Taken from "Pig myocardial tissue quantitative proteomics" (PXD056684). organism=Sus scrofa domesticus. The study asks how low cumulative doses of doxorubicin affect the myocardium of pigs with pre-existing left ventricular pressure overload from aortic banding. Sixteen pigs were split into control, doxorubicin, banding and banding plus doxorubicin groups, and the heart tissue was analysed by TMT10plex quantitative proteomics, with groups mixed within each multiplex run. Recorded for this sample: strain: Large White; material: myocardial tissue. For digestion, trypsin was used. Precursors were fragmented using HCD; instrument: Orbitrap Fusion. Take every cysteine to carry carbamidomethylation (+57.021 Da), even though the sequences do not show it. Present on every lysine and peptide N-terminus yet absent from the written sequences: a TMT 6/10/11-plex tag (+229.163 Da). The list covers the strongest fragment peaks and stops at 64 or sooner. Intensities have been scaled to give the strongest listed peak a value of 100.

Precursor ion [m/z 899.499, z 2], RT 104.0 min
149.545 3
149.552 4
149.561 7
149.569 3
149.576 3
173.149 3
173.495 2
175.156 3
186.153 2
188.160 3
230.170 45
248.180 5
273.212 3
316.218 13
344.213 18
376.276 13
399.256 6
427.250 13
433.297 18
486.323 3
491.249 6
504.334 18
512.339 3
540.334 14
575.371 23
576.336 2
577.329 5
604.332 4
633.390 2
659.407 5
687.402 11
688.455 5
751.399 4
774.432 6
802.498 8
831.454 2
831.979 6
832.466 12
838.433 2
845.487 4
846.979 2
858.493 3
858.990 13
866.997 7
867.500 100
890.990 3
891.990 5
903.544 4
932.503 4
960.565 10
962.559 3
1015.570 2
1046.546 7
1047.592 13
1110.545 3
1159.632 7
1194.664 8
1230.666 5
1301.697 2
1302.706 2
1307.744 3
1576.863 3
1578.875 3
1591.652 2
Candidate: NM(ox)LFSGTNIAAGK
Estimated confidence: 99%
Other contenders: none in contention
Share of listed intensity explained: 76%; Residues whose order the peaks leave open: none
Explained peaks: 376.276 y1 +K; 433.297 y2 +G; 504.334 y3 +A; 575.371 y4 +A; 688.455 y5 +I; 802.498 y6 +N; 903.544 y7 +T; 960.565 y8 +G; 1047.592 y9 +S; 1194.664 y10 +F; 1307.744 y11 +L; 344.213 b1 +N; 491.249 b2 +M(ox); 604.332 b3 +L; 751.399 b4 +F; 838.433 b5 +S; 1110.545 b8 +GTN; 486.323 y3-18; 427.250 b2-64; 540.334 b3-64; 687.402 b4-64; 774.432 b5-64; 831.454 b6-64; 932.503 b7-64; 1046.546 b8-64; 1159.632 b9-64; 1230.666 b10-64; 1301.697 b11-64; 316.218 a1; 576.336 a3; 867.500 precursor-64^2+; 890.990 precursor-17^2+; 230.170 tag ion; 1302.706 b11-64 isotope